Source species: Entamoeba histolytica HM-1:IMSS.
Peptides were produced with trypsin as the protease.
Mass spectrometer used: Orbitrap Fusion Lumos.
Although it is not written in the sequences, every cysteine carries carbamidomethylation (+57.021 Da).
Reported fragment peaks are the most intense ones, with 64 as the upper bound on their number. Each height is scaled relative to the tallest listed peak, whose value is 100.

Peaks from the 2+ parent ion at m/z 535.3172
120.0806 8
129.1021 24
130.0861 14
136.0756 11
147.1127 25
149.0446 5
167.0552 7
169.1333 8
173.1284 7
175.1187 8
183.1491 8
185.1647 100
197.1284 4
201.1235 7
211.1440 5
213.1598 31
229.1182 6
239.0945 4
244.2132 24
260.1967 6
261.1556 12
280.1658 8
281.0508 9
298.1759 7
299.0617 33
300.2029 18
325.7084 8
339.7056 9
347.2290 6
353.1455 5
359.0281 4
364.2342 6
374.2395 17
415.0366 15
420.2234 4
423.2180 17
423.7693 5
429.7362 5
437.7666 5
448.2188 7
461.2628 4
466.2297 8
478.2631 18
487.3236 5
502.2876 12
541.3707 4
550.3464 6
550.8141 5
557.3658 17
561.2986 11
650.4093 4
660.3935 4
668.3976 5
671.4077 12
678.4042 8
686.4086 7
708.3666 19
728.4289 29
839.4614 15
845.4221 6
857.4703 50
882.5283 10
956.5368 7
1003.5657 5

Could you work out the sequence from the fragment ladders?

The precursor, m/z 535.3172 with charge state 2+, has neutral mass 1068.620 Da.

In the y series, reading runs from the C-terminus and begins at water plus a proton (19.018):
y1 147.1127: +128.0949 = K
y2 261.1556: +114.0429 = N
y3 374.2395: +113.0839 = L/I
y4 487.3236: +113.0841 = L/I
y6 671.4077: +184.0841 = a gap consistent with P + S
y7 728.4289: +57.0212 = G
y8 857.4703: +129.0414 = E
y9 956.5368: +99.0665 = V
Going from the last y ion to the whole peptide (MH+): 113.09 = L/I

Partial sequence: LVEG<184.0841>LLNK. L is written for L/I.

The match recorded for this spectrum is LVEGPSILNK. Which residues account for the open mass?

Gap 184.0841 -> PS (184.085)
The whole peptide comes to 1068.618 Da, against 1068.620 measured.

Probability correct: 99%
What each peak is: 185.16 a(2), 857.47 y(8), 213.16 b(2), 728.43 y(7), 147.11 y(1), 129.10 y(1)-H2O, 478.26 b(5)-H2O, 374.24 y(3), 839.46 y(8)-H2O, 130.09 y(1)-NH3, 671.41 y(6), 261.16 y(2), 280.17 internal PSI-H2O, 298.18 internal PSI, 956.54 y(9), 173.13 internal SI-CO, 201.12 internal SI, 229.12 internal VE, 487.32 y(4)
Looks chimeric with: LLHFAVTDR (2+, m/z 536.30): 175.12 y(1), 364.23 b(3), 561.30 y(5), 708.37 y(6), 845.42 y(7)